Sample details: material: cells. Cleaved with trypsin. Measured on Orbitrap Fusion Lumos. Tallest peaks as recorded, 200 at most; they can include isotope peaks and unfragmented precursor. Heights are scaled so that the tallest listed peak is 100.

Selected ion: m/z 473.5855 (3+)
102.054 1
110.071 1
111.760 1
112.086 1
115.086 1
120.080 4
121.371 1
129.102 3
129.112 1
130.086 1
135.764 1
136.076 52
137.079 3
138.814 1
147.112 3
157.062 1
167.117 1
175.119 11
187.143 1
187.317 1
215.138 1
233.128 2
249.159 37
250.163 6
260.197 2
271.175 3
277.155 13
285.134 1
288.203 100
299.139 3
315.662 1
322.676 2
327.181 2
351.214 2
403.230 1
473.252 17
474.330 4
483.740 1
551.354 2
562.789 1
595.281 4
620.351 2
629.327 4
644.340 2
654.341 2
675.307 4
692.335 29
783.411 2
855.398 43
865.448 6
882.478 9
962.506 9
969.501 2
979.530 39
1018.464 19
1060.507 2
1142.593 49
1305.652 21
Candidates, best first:
* LYYPPRPEDLR [near certain]
PTMs: none | Molecular formula: C66H99N17O18 | Calculated mass: 1417.7354 Da | Error: -0.5 ppm | Matched intensity: 75% | Backbone bonds with an ion: 8 of 10 | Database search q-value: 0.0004 | Neutral mass: 1417.735 Da | Residues whose order the peaks leave open: P5-R6, P7-E8
Annotated peaks:
175.119: y1
288.203: y2
403.230: y3
629.327: y5
882.478: y7
979.530: y8
327.181: y8 3+
1142.593: y9
1305.652: y10
277.155: b2
271.175: y2-NH3
865.448: y7-NH3
962.506: y8-NH3
249.159: a2
351.214: internal-PPR
595.281: internal-PRPED
692.335: internal-PPRPED
102.054: imm E
112.086: imm R-NH3
129.112: imm R
136.076: imm Y
137.079: imm Y iso1
250.163: a2 iso1